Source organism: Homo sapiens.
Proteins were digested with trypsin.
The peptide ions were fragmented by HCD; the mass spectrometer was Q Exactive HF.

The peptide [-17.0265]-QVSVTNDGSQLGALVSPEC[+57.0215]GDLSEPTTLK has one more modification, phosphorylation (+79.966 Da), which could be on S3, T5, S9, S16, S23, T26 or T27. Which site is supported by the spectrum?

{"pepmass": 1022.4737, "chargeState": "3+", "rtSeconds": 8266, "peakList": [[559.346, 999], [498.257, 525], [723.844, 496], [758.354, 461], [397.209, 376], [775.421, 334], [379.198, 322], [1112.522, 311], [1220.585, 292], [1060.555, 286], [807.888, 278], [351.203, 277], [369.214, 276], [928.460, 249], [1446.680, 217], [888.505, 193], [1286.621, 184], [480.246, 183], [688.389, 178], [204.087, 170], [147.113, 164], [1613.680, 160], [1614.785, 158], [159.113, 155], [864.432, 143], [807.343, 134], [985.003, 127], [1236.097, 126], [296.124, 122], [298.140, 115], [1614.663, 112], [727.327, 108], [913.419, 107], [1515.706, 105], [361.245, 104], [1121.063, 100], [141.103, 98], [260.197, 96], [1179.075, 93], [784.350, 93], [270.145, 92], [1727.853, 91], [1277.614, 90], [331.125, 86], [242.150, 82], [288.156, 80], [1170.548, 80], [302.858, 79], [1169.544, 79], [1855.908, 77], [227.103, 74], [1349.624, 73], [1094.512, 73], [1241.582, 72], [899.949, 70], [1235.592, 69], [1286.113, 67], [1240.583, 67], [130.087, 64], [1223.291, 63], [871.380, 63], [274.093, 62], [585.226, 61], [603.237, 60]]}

The modification lies on S16, hence [-17.0265]-QVSVTNDGSQLGALVS[+79.9663]PEC[+57.0215]GDLSEPTTLK. Ion evidence (y14++ at 807.343, b11 at 1112.522 and y14 at 1613.680) fits S16, not S9. Localization to S16 is in line with y13++ at 723.844, y7 at 775.421 and y11 at 1220.585; localization to S23 is not. Judged by y5 at 559.346, y13++ at 723.844 and y7 at 775.421, the fit is to S16 and not to T26.

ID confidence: 0.99
Annotated peaks: 130.087 [y1-NH3] | 147.113 [y1] | 227.103 [internal-PE] | 242.150 [internal-QL] | 260.197 [y2] | 270.145 [a3] | 288.156 [internal-SVT] | 298.140 [b3] | 331.125 [internal-TND] | 361.245 [y3] | 369.214 [a4] | 379.198 [b4-H2O] | 397.209 [b4] | 480.246 [b5-H2O] | 498.257 [b5] | 559.346 [y5] | 688.389 [y6] | 723.844 [y13++] | 727.327 [b7] | 758.354 [y14-H3PO4++] | 775.421 [y7] | 784.350 [b8] | 807.343 [y14++] | 807.888 [y15-H3PO4++] | 864.432 [y16-H3PO4++] | 871.380 [b9] | 888.505 [y8] | 899.949 [y17-H3PO4++] | 913.419 [y16++] | 928.460 [y18-H3PO4++] | 985.003 [y19-H3PO4++] | 1060.555 [y10] | 1094.512 [b11-H2O] | 1112.522 [b11] | 1121.063 [y22-H3PO4++] | 1169.544 [b12] | 1170.548 [b12 M+1] | 1220.585 [y11] | 1235.592 [y24-H3PO4++] | 1236.097 [y24-H3PO4++ M+1] | 1240.583 [b13] | 1241.582 [b13 M+1] | 1286.113 [y25-H3PO4++] | 1286.621 [y25-H3PO4++ M+1] | 1349.624 [y12] | 1446.680 [y13] | 1515.706 [y14-H3PO4] | 1613.680 [y14] | 1727.853 [y16-H3PO4] | 1855.908 [y18-H3PO4]